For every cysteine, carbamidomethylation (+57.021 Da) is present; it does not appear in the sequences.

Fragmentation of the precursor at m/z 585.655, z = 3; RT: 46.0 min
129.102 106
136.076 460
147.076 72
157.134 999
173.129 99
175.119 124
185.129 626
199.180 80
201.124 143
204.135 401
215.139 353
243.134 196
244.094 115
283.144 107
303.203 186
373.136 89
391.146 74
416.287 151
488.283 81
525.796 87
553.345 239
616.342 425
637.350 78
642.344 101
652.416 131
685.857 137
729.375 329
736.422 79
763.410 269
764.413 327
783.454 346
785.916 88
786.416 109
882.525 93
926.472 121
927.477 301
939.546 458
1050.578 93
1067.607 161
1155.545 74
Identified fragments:
- 204.14: y2
- 303.20: y3
- 416.29: y4
- 553.35: y5
- 652.42: y6
- 783.45: y7
- 882.53: y8
- 939.55: y9
- 1067.61: y10
- 642.34: y12^2
- 685.86: y13^2
- 729.38: y14^2
- 785.92: y15^2
- 185.13: b2
- 129.10: y1-H2O
- 1050.58: y10-NH3
- 525.80: y10-NH3^2
- 157.13: a2
- 173.13: internal IS-CO
- 201.12: internal IS
- 391.15: internal SSSE
- 786.42: y15^2+i
Shortlist:
#1 ALISSSEQGVMVHLVGK (prob. 99%)
Share of listed intensity explained: 61%
Cleavages seen: 13 of 16
Measured neutral mass: 1753.943 Da

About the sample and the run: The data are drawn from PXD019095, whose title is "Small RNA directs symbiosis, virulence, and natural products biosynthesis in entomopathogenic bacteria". This sample is of Photorhabdus laumondii origin. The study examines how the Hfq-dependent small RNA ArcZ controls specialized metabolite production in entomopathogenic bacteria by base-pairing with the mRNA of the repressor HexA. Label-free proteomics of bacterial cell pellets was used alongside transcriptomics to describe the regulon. The protein sample was treated with trypsin for digestion. Recorded on Q Exactive.